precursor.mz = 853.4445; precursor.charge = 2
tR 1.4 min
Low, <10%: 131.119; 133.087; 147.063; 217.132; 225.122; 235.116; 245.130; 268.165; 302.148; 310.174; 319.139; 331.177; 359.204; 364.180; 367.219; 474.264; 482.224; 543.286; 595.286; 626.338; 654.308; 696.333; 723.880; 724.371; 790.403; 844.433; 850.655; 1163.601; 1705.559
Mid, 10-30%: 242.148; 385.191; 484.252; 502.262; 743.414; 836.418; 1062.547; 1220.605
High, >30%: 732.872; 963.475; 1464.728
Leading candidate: LQPFGTVPAVVDGDYK
Assignment confidence: 0.99
Mods: none; Elemental formula: C79H120N18O24; Monoisotopic mass: 1704.8723 Da; Matched intensity: 78%; Bond coverage: 8 of 15; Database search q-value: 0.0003; Protein match: Glutathione S-transferase F9 (GSTF9, O80852); Residues: 47-62; Organism: Arabidopsis thaliana; Observed mass: 1704.874 Da; Stretches of unproven order: L1-Q2, P3-F4, P8-V10, V11-D12, G13-D14, Y15-K16
Identified fragments:
310.174 → y2
482.224 → y4
696.333 → y6
963.475 → y9
1062.547 → y10
1163.601 → y11
1220.605 → y12
1464.728 → y14
732.872 → y14++
242.148 → b2
543.286 → b5
743.414 → b7
723.880 → y14-H2O++
724.371 → y14-NH3++
225.122 → b2-NH3
626.338 → b6-H2O
844.433 → precursor-H2O++
217.132 → internal PF-CO
245.130 → internal PF
268.165 → internal VPA
302.148 → internal PFG
502.262 → internal PFGTV

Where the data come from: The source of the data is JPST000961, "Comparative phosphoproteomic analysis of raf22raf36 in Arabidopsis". The biological material was derived from Arabidopsis thaliana. The proteins underwent trypsin digestion. What were the spectra measured on? TripleTOF 5600.